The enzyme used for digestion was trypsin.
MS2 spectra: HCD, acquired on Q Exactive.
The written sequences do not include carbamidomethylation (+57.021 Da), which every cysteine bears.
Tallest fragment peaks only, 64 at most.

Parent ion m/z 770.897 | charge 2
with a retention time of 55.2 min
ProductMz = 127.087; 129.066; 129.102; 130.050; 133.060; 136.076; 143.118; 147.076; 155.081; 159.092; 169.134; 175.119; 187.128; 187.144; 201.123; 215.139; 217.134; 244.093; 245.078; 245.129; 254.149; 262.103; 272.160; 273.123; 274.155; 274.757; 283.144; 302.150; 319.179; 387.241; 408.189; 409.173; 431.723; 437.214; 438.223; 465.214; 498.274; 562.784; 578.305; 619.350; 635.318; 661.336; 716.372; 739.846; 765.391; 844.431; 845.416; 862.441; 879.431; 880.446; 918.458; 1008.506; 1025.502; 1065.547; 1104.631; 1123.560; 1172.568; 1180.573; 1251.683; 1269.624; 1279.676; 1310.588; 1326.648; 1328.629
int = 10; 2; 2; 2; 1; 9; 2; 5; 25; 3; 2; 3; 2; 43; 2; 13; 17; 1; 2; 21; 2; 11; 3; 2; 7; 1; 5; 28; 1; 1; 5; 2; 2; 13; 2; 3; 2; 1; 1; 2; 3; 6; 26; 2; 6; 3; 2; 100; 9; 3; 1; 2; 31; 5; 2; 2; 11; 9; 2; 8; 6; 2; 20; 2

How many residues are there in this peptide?
13 amino acid residues.

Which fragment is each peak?
int GP-CO = 127.09, y1-H2O = 129.07, y1-NH3 = 130.05, Imm-Y = 136.08, y1 = 147.08, int GP = 155.08, a2 = 187.14, b2 = 215.14, int PF-CO = 217.13, y2-H2O = 244.09, y2-NH3 = 245.08, int PF = 245.13, b3-H2O = 254.15, y2 = 262.10, b3 = 272.16, int GPF = 302.15, int PFY = 408.19, y3 = 409.17, y7 2+ = 431.72, int GPFY = 465.21, b5-H2O = 498.27, y10 2+ = 635.32, b6-H2O = 661.34, int PSRLFD = 716.37, y6 = 765.39, y7-H2O = 844.43, b8-H2O = 845.42, y7 = 862.44, y8 = 1025.50, y9 = 1172.57, a11 = 1251.68, y10 = 1269.62, b11 = 1279.68, y11 = 1326.65

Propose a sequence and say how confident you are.
TLGPFYPSRLFDQ
Reliability: confident, 99%